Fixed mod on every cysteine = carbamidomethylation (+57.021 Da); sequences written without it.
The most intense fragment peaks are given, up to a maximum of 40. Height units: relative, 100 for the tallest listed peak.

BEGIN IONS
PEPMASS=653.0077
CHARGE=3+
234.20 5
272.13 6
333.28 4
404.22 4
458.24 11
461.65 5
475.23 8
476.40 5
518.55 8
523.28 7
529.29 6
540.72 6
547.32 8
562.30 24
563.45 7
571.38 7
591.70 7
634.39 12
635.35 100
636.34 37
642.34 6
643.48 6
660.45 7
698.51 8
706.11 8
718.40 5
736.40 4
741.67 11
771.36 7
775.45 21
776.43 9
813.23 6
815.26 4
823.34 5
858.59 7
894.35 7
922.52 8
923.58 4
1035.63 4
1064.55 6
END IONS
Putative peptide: GLASFAIDFLM[Oxidation]GGVSAAVSK, 99%
Monoisotopic mass: 1956.0026 Da
Matched intensity: 37%
Bonds covered: 10 of 19
Measured neutral mass: 1956.001 Da
What each peak is: 234.20 [y2], 333.28 [y3], 404.22 [y4], 458.24 [b5-H2O], 475.23 [y5], 518.55 [y11++ or b10++], 529.29 [b6-H2O], 547.32 [b6], 562.30 [y6], 563.45 [y6 13C], 642.34 [b7-H2O], 660.45 [b7], 698.51 [b14++], 706.11 [y14++], 718.40 [y8], 741.67 [y15++], 775.45 [y9 or b8], 858.59 [y17++]

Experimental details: The origin of the sample is Populus tremula x Populus alba. Recorded for this sample: strain: INRA 717-1B4; material: leaf; extract: chitin bead affinity pull-down, SDS-PAGE gel slice in-gel tryptic digest. The proteins had been digested by trypsin. Mass spectrometer: LTQ Orbitrap Velos. Fragment masses are of low resolution, good to about 0.5 m/z.